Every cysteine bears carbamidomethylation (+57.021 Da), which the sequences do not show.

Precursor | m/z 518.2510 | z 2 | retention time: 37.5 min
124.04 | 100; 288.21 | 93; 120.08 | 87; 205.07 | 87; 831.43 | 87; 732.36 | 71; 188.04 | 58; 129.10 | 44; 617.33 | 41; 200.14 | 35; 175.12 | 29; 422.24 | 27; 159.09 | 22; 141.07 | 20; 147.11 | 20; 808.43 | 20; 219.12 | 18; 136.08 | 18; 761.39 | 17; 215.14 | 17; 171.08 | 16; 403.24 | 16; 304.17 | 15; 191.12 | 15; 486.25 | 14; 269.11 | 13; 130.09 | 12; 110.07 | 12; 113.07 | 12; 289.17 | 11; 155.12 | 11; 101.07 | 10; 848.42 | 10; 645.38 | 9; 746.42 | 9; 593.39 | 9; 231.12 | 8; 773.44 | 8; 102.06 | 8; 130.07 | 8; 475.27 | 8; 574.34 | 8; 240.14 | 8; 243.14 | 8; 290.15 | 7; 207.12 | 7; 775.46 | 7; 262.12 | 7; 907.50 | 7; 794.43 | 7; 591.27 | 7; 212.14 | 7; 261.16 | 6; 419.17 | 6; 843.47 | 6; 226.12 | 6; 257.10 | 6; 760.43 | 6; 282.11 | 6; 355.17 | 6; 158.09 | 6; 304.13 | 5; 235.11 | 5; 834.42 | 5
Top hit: GM[Oxidation]VDVDDLR
Confidence in the match: confident
Lower-ranked matches: n/a
Mods: oxidation on M2 | Formula: C41H70N12O17S | Mass error: +16.6 ppm | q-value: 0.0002 | Species: Brochothrix thermosphacta | Precursor neutral mass: 1034.487 Da | Stretches of unproven order: G1-M2, V5-D6
Annotation: 175.12 is y1 +R | 288.21 is y2 +L | 403.24 is y3 +D | 617.33 is y5 +VD | 732.36 is y6 +D | 831.43 is y7 +V | 205.07 is b2 +GM[Oxidation] | 304.13 is b3 +V | 419.17 is b4 +D | 158.09 is y1-NH3 | 141.07 is b2-CH4SO | 240.14 is b3-CH4SO | 355.17 is b4-CH4SO | 486.25 is parent-CH4SO^2+

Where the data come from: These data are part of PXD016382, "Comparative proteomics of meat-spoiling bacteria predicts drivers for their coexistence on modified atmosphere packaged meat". The sample: material: bacterial cells; medium: meat simulation medium; time: exponential growth phase. Digestion of the proteins employed trypsin. The peptide ions were fragmented by HCD; the mass spectrometer was Q Exactive HF-X.